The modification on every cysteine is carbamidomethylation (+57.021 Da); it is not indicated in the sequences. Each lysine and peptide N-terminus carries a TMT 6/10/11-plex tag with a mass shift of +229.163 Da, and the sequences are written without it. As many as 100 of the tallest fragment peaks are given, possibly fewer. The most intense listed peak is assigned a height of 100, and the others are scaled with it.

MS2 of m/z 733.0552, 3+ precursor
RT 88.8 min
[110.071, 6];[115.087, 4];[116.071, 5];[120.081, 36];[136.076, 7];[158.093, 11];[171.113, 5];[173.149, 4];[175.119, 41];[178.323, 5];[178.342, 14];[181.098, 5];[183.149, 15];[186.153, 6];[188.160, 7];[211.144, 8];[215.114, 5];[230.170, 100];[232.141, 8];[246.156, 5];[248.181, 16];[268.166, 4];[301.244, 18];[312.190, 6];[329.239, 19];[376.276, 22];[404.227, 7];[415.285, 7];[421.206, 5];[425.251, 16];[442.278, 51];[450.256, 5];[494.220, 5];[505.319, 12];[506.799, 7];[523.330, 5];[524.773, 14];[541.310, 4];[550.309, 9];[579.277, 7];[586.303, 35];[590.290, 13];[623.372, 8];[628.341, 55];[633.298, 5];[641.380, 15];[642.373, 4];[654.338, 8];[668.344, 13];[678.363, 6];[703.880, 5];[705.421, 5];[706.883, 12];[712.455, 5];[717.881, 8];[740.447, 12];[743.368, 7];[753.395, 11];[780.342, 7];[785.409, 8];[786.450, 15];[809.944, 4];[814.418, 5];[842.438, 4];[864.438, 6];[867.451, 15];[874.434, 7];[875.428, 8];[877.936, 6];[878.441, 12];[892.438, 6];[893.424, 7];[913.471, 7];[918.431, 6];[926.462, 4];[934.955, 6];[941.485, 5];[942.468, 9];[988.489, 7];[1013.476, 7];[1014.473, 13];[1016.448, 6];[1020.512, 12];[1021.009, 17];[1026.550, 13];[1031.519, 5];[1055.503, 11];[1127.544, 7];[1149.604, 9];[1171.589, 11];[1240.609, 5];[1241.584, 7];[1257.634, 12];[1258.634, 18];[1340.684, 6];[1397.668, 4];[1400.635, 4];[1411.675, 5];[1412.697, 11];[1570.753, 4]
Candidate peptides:
1) VNPTVFFDIAVDGEPLGR with a sodium ion in place of a proton (+21.982 Da) (unlocalised) | 90%
From protein: Peptidyl-prolyl cis-trans isomerase A (PPIA, P62937); Protein positions: 2-19; Neutral mass: 2196.144 Da
Marked peaks: 120.081 imm. F | 158.093 y1-17 | 175.119 y1 | 215.114 y2-17 | 230.170 whole tag | 232.141 y2 | 268.166 int PLG | 301.244 a1 | 329.239 b1 | 415.285 a2 | 421.206 int D(na)IAV | 425.251 y4-17 | 442.278 y4 | 623.372 b4-18 | 628.341 y6 | 641.380 b4 | 712.455 a5 | 740.447 b5 | 743.368 y7 | 842.438 y8 | 877.936 y16^2+ | 878.441 y16^2+ isotope | 913.471 y9 | 926.462 y17-17^2+ | 934.955 y17^2+ | 1026.550 y10 | 1171.589 b8

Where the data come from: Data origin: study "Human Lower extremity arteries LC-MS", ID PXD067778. The specimen is from Homo sapiens. The study screens proteins in lower extremity arteries from patients with type 2 diabetes and from non-diabetic controls to find therapeutic targets for diabetic vascular complications. Three diabetic and three control artery samples, obtained at amputation, were labelled with a 6-plex TMT and measured together in repeated injections. Conditions of this sample: material: lower extremity artery. Cleavage enzyme: trypsin. Precursors were fragmented using HCD; instrument: TripleTOF 5600.